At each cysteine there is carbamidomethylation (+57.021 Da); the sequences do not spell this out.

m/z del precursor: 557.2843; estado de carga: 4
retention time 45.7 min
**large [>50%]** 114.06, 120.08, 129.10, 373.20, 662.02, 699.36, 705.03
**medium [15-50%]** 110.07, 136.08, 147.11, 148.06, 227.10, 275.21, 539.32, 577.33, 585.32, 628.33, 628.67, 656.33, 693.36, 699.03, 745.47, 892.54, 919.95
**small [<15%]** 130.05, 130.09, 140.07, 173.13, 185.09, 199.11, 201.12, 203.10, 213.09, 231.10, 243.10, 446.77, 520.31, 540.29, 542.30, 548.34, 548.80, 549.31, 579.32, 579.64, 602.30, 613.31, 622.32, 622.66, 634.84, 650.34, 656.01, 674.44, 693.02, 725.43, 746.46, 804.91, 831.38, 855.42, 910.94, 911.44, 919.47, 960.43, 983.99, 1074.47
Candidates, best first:
  (+42.01)-AETEERSLDNFFAKRDKK [secure, 99%]
Theoretical neutral mass: 2225.1077 Da
Precursor error: +0.2 ppm
Matched intensity: 49%
Bond coverage: 13 of 17
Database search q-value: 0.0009
From protein: Protein CDV3 homolog (CDV3, Q9UKY7)
Observed mass: 2225.108 Da
Order not fixed by the main ion series: R6-L8, K14-D16
What each peak is: y1-H2O (129.10), immonium F (120.08), b1 (114.06), y16+++ (662.02), y17+++ (705.03), y2 (275.21), y1 (147.11), y15+++ isotope (628.67), y6 (745.47), y14+++ (585.32), y7 (892.54), y15+++ (628.33), y9++ (577.33), y1-NH3 (130.09), y10++ (634.84), y7++ (446.77), b2 (243.10), y5 (674.44), y8++ (520.31), y13+++ (542.30)

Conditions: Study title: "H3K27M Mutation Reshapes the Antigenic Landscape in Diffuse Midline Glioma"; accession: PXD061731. Species: Homo sapiens. Recorded for this sample: strain: BT245; material: cells; genotype: H3K27M knockout (mutant H3F3A allele disrupted); health: diffuse midline glioma, H3K27-altered; treatment: untreated; medium: tumour stem medium; extract: HLA class I immunoprecipitation (W6/32). No protease digestion was performed before the peptides were measured. The fragmentation method was HCD, and the measurements were made on Orbitrap Exploris 480.